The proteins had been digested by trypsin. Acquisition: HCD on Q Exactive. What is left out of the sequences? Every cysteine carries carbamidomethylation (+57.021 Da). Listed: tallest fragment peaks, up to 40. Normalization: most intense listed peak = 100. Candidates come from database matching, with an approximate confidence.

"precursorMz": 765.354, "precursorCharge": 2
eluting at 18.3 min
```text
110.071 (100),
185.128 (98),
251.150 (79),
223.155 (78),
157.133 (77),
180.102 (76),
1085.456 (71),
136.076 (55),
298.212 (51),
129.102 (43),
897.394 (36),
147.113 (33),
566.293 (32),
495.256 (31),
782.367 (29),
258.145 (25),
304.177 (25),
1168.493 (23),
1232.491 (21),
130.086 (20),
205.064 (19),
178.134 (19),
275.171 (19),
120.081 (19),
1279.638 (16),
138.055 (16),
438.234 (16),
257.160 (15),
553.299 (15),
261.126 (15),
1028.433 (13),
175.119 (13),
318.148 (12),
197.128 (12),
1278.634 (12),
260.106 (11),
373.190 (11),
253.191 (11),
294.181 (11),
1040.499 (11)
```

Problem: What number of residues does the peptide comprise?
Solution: A total of 14 residues.

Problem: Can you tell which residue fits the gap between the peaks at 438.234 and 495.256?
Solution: Delta = 57.022; match: glycine (G) (residue mass 57.021).

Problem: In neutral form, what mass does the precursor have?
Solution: From (m/z − 1.00728) × 2 we get 1528.693 Da.

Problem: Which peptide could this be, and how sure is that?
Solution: ALIM[+15.9949]GMDSEAGYQK [99%]

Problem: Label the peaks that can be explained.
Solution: b2 (185.13), a2 (157.13), y10 (1085.46), Y immonium (136.08), b3 (298.21), y1-H2O (129.10), y8 (897.39), y1 (147.11), y5 (566.29), y4 (495.26), y7 (782.37), y2-NH3 (258.15), y11-CH4SO (1168.49), y11 (1232.49), y1-NH3 (130.09), int. M[+15.9949]G (205.06), y2 (275.17), y3 (438.23), y2-H2O (257.16), int. IM[+15.9949] (261.13), y9 (1028.43), int. IM[+15.9949]G (318.15)